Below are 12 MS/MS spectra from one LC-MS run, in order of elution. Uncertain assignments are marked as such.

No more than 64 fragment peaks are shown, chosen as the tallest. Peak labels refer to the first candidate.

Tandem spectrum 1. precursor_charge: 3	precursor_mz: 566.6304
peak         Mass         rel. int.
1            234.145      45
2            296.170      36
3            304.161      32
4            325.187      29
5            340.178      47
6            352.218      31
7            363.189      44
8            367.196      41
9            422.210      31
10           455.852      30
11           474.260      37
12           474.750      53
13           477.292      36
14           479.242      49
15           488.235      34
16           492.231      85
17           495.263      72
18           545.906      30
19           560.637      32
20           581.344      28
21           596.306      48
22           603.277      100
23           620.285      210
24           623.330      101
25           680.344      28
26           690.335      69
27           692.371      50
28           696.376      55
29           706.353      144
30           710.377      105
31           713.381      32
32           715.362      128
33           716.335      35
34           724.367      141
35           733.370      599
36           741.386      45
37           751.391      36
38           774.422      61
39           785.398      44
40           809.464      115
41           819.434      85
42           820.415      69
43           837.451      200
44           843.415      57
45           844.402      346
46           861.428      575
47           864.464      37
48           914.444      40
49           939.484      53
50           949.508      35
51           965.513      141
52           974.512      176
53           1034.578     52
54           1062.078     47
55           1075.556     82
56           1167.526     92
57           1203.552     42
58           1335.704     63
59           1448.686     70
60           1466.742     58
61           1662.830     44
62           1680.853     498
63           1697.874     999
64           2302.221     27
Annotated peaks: no assignments
Peptide candidates: unidentified
Neutral mass: 1696.869 Da

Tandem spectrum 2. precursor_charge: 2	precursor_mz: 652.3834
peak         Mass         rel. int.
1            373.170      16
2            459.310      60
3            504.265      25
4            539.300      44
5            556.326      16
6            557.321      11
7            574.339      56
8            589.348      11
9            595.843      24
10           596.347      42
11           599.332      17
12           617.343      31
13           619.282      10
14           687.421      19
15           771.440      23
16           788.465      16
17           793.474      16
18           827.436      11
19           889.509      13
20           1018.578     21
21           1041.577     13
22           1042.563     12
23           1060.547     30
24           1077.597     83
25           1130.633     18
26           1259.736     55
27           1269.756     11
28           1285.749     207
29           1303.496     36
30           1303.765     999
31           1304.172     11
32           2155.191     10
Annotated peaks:
| m/z | ion |
|---|---|
| 459.310 | y3 +KRR |
| 574.339 | y4 +N[Deamidated] |
| 687.421 | y5 +L |
| 788.465 | y6 +T |
| 889.509 | y7 +T |
| 1077.597 | y9 +ST |
| 539.300 | y9++ |
| 595.843 | y10++ +I |
| 617.343 | b6 |
| 557.321 | y4-NH3 |
| 771.440 | y6-NH3 |
| 1060.547 | y9-NH3 |
| 599.332 | b6-H2O |
| 827.436 | b8-H2O |
| 556.326 | b10-H2O++ |
| 589.348 | a6 |
| 1303.765 | precursor |
Peptide candidates:
  IISTTTLN[Deamidated]KRR - confident
Molecular formula: C55H102N18O18
Protein: Keratin, type II cytoskeletal 4 (KRT4, P19013)
Neutral mass: 1302.752 Da

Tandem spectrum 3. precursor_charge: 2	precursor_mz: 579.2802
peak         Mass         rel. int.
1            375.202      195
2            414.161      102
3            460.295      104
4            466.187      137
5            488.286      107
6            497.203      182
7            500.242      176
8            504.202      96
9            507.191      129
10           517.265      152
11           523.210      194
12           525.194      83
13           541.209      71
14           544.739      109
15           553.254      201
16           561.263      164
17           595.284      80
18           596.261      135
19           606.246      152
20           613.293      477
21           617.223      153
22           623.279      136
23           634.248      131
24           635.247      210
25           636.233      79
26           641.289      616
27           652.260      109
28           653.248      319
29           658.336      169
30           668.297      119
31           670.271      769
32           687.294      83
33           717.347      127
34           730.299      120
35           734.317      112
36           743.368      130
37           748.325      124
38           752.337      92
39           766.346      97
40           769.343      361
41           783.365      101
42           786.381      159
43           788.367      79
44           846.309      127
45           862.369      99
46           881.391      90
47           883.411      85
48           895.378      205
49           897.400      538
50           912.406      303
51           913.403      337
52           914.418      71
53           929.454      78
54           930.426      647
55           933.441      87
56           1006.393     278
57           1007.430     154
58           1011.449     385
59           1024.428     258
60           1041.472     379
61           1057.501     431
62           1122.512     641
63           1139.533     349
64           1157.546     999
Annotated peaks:
| m/z | ion |
|---|---|
| 517.265 | y4 |
| 670.271 | y5 +E[Cation:Al] |
| 783.365 | y6 +L |
| 930.426 | y7 +F |
| 375.202 | b3 +VQF |
| 488.286 | b4 +L |
| 641.289 | b5 +E[Cation:Al] |
| 769.343 | b6 +Q |
| 897.400 | b7 +Q |
| 1011.449 | b8 +N |
| 500.242 | y4-NH3 |
| 652.260 | y5-H2O |
| 653.248 | y5-NH3 |
| 912.406 | y7-H2O |
| 913.403 | y7-NH3 |
| 1041.472 | y8-NH3 |
| 623.279 | b5-H2O |
| 613.293 | a5 |
| 1157.546 | precursor |
| 414.161 | int FLE[Cation:Al] |
| 523.210 | int LE[Cation:Al]QQ |
Peptide candidates:
  VQFLEQQNK, carrying an aluminium ion in place of three protons (+23.958 Da) at an undetermined site - probable
Protein: Keratin, type II cytoskeletal 4 (KRT4, P19013)
Neutral mass: 1156.546 Da

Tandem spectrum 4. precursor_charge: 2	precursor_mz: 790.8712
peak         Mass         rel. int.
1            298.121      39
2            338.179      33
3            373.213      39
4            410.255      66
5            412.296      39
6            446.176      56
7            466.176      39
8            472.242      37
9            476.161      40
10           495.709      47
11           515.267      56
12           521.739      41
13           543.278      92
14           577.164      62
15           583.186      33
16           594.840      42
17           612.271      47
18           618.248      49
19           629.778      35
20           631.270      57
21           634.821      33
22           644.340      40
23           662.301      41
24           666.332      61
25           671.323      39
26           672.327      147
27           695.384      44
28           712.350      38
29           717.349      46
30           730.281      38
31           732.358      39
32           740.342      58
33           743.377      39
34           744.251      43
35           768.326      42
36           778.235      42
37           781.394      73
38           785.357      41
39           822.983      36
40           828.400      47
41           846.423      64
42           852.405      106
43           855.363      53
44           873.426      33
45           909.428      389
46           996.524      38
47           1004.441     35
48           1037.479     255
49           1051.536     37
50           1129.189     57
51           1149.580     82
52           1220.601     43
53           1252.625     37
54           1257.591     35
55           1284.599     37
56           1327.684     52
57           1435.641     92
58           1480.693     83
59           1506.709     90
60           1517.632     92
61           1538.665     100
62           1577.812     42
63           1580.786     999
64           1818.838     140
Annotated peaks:
| m/z | ion |
|---|---|
| 338.179 | y2 +YR |
| 852.405 | y7 |
| 909.428 | y8 +G |
| 1037.479 | y9 +Q |
| 543.278 | b6 |
| 671.323 | b7 +Q |
| 672.327 | b7 M+1 |
Peptide candidates:
  AAADTLQGPM[Oxidation]QAAYR at M+1 - unlikely
  AAADTLQ[Deamidated]GPM[Oxidation]QAAYR - unlikely
The 1 Da shift has two readings: isotope or deamidation.
Neutral mass: 1579.728 Da (M+1 peak)

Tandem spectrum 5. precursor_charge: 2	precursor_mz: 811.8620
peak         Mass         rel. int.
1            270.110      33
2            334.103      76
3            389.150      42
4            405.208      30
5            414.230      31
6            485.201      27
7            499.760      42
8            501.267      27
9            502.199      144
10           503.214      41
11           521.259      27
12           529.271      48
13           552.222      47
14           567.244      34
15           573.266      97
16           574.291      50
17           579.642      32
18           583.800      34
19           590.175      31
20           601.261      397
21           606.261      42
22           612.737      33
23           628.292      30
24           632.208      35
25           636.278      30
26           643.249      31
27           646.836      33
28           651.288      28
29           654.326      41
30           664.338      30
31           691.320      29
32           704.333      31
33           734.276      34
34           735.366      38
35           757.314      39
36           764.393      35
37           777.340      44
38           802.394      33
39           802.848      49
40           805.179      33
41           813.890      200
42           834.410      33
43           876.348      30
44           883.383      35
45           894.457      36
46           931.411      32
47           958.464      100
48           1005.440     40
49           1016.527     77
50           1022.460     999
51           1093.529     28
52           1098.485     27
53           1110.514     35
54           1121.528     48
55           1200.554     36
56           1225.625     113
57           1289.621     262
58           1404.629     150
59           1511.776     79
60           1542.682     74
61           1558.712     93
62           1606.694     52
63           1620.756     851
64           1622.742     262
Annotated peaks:
| m/z | ion |
|---|---|
| 1022.460 | y9 |
| 1121.528 | y10 +V |
| 1289.621 | y12 +PA |
| 1404.629 | y13 +D |
| 334.103 | b3 +AM[Oxidation]D |
| 502.199 | b5 +PA |
| 601.261 | b6 +V |
| 1005.440 | y9-NH3 |
| 503.214 | y9-NH3++ |
| 573.266 | a6 |
| 802.848 | precursor-H2O++ |
Peptide candidates:
  AM[Oxidation]DPAVPNMM[Dioxidation]IDAAK - unlikely
  AM[Oxidation]DPAVPNM[Dioxidation]MIDAAK - unlikely
The doubt is over which residue is modified.
Neutral mass: 1621.709 Da

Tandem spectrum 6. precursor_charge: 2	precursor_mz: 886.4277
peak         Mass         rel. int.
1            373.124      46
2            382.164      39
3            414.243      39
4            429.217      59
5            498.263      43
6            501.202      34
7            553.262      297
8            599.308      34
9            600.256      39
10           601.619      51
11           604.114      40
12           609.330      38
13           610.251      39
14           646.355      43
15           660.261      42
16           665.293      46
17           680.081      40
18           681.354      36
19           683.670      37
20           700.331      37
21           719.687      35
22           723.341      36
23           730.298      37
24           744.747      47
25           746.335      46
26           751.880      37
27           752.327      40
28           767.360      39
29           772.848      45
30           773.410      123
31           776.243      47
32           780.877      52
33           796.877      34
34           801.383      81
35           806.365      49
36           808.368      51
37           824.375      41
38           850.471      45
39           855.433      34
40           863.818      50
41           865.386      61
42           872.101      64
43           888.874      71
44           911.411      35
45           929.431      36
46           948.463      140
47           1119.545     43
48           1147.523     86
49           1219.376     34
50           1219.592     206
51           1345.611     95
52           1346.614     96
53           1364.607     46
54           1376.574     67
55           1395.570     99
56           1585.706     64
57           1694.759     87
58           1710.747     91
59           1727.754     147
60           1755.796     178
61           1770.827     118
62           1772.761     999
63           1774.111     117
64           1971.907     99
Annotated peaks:
| m/z | ion |
|---|---|
| 681.354 | y7 |
| 948.463 | y10 +P[Oxidation]GP |
| 1219.592 | y13 +P[Oxidation]GT |
| 751.880 | y16++ +P[Oxidation]GL |
| 553.262 | b6 |
| 723.341 | b8 +P[Oxidation]G |
| 824.375 | b9 +T |
| 806.365 | b9-H2O |
Peptide candidates:
  DGPP[Oxidation]GLP[Oxidation]GTP[Oxidation]GPP[Oxidation]GPP[Oxidation]GPK - unlikely
Neutral mass: 1770.841 Da

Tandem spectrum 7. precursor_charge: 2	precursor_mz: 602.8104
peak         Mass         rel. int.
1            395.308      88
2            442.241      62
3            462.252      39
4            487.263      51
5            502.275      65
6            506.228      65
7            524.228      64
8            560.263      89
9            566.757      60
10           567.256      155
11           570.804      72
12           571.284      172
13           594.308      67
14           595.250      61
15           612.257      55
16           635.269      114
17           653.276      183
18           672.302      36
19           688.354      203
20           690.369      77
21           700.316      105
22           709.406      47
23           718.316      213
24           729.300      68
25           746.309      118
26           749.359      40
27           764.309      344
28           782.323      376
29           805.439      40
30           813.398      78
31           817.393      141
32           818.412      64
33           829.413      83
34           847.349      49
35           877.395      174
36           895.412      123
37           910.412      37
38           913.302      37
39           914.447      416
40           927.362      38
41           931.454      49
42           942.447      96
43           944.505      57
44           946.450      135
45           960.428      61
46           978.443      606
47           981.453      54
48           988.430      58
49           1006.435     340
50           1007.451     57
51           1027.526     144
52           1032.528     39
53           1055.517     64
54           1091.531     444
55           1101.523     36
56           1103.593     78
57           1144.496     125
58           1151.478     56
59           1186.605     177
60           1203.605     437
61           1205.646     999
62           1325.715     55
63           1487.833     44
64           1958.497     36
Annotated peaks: no assignments
Peptide candidates: no reliable match
Neutral mass: 1203.606 Da

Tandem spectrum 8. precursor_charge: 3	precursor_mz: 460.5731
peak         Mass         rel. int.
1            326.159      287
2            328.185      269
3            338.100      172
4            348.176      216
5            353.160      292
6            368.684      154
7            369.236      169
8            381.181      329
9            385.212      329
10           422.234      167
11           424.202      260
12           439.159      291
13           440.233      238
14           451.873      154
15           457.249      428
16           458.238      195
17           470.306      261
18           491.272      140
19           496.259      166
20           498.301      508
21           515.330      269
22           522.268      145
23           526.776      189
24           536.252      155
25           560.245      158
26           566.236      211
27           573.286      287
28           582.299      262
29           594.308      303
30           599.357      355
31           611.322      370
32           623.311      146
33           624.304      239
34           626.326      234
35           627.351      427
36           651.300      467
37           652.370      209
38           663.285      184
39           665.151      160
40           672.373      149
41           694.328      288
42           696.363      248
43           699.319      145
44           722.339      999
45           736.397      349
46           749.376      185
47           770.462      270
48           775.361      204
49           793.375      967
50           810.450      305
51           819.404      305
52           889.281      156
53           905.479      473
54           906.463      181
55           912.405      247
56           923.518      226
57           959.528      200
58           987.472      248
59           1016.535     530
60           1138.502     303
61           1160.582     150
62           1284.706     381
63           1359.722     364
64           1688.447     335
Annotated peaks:
| m/z | ion |
|---|---|
| 385.212 | b3 +RVE |
| 498.301 | b4 +L |
| 651.300 | b5 +E[Cation:Al] |
| 326.159 | b5++ |
| 722.339 | b6 +A |
| 793.375 | b7 +A |
| 906.463 | b8 +L |
| 353.160 | b6-NH3++ |
| 775.361 | b7-H2O |
| 573.286 | b10-NH3++ |
| 470.306 | a4 |
| 623.311 | a5 |
Peptide candidates:
  RVELEAALQQAK + an aluminium ion in place of three protons (+23.958 Da) (site open) - probable
Protein: Keratin, type II cytoskeletal 4 (KRT4, P19013)
Neutral mass: 1378.697 Da

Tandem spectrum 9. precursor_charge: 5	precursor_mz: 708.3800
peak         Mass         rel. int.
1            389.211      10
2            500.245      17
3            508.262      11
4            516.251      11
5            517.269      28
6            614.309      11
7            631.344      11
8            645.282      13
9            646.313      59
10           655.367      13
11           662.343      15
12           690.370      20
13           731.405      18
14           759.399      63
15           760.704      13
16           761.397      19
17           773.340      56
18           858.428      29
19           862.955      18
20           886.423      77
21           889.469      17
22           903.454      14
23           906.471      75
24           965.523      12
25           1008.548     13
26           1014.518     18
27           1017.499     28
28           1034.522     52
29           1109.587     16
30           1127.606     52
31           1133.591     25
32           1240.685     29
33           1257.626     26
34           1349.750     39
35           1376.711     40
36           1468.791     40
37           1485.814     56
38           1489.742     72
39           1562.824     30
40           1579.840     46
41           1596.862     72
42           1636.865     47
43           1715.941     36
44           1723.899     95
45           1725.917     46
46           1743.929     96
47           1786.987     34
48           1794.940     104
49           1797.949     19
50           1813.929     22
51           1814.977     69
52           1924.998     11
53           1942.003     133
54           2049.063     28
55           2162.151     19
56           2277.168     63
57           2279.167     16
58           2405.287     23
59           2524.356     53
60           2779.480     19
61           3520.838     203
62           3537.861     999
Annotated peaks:
| m/z | ion |
|---|---|
| 389.211 | y3 +QNK |
| 517.269 | y4 +Q |
| 965.523 | y8 |
| 1133.591 | y10 +PA |
| 1376.711 | y13 +VGS |
| 1240.685 | y23++ |
| 1596.862 | y31++ |
| 858.428 | b9 |
| 2162.151 | b21 |
| 2405.287 | b24 +VGS |
| 500.245 | y4-NH3 |
| 3537.861 | precursor |
Peptide candidates:
  VM[Oxidation]VAPISGSVTTGTKMVLTTK[Carbamyl]VGSPATVTFQQNK - unlikely
  VM[Oxidation]VAPISGSVTTGTK[Carbamyl]MVLTTKVGSPATVTFQQNK - unlikely
The doubt is over which residue is modified.
Neutral mass: 3536.864 Da

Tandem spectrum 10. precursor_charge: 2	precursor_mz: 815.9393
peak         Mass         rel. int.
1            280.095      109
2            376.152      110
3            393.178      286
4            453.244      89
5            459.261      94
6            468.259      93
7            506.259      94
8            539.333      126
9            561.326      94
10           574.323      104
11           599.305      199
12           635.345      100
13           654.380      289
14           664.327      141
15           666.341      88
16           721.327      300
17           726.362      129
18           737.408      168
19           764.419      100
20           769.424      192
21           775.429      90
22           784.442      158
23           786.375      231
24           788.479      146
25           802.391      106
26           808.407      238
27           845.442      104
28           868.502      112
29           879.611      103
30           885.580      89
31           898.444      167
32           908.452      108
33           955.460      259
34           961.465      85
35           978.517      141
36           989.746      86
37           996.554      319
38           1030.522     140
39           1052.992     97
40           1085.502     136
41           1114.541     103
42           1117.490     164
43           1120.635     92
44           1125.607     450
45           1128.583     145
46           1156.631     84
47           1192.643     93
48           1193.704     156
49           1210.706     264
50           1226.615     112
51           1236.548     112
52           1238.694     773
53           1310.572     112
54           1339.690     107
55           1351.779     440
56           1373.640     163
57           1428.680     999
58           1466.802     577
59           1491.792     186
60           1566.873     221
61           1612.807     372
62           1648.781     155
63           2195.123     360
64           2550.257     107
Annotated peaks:
| m/z | ion |
|---|---|
| 280.095 | y2 +NM[Oxidation] |
| 393.178 | y3 +L |
| 506.259 | y4 +I |
| 802.391 | b7 |
| 1125.607 | b10 +PLL |
| 1238.694 | b11 +I |
| 1351.779 | b12 +L |
| 376.152 | y3-NH3 |
| 1210.706 | a11 |
Peptide candidates:
  FLDIPESPLLILNM[Oxidation] - possible
Neutral mass: 1629.864 Da

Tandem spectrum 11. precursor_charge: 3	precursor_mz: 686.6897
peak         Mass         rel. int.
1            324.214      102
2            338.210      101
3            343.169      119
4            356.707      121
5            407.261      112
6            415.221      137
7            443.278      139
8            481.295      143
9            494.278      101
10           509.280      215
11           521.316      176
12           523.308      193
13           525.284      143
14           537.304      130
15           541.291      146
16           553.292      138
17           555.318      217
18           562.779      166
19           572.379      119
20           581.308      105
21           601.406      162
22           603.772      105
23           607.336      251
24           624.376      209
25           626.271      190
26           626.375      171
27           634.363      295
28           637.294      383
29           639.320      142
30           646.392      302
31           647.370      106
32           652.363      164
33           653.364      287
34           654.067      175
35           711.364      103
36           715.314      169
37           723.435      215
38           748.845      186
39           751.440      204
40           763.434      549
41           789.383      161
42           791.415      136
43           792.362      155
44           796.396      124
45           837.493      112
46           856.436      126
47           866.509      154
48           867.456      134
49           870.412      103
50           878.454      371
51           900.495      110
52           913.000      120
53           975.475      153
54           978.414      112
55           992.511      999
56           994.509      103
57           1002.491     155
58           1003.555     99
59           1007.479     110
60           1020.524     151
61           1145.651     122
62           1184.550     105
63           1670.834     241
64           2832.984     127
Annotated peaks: no assignments
Peptide candidates: none found
Neutral mass: 2057.047 Da

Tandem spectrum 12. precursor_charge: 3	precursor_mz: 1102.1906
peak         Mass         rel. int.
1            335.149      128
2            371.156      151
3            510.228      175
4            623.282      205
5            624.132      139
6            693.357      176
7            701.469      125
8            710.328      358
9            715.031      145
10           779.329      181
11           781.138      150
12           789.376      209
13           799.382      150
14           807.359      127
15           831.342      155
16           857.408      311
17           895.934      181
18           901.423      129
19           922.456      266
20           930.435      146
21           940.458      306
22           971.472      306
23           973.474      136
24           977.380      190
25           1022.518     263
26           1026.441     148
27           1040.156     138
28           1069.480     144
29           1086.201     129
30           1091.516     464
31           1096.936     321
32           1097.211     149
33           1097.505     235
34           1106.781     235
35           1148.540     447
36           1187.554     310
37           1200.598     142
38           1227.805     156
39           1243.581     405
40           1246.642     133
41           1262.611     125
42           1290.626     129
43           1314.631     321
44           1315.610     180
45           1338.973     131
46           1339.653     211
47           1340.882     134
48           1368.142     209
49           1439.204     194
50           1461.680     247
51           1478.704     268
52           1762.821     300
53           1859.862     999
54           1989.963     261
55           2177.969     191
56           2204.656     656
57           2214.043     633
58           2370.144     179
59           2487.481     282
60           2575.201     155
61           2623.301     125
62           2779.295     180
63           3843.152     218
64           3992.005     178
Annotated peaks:
| m/z | ion |
|---|---|
| 510.228 | y4 |
| 710.328 | y6 +SL |
| 857.408 | y7 +F |
| 1243.581 | y11 |
| 1314.631 | y12 +A |
| 922.456 | y17++ |
| 2214.043 | y21 |
| 779.329 | b8 |
| 1091.516 | b11 +QAL |
| 1148.540 | b12 +G |
| 1461.680 | b15 +PDT |
| 1290.626 | y25-NH3++ |
| 1859.862 | b19-H2O |
| 371.156 | int GPDT |
Peptide candidates:
  TAIAM[Dioxidation]GMAQALGPDTPFTAIAGSEIFSLEM[Oxidation]SK - unlikely
  TAIAMGM[Dioxidation]AQALGPDTPFTAIAGSEIFSLEM[Oxidation]SK - unlikely
The doubt is over which residue is modified.
Neutral mass: 3303.550 Da

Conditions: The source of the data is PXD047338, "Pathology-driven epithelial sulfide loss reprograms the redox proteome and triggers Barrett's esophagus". The sample under study is from Homo sapiens. The sample: material: esophageal biopsy. The proteins underwent trypsin digestion. The instrument in this experiment was timsTOF Pro 2.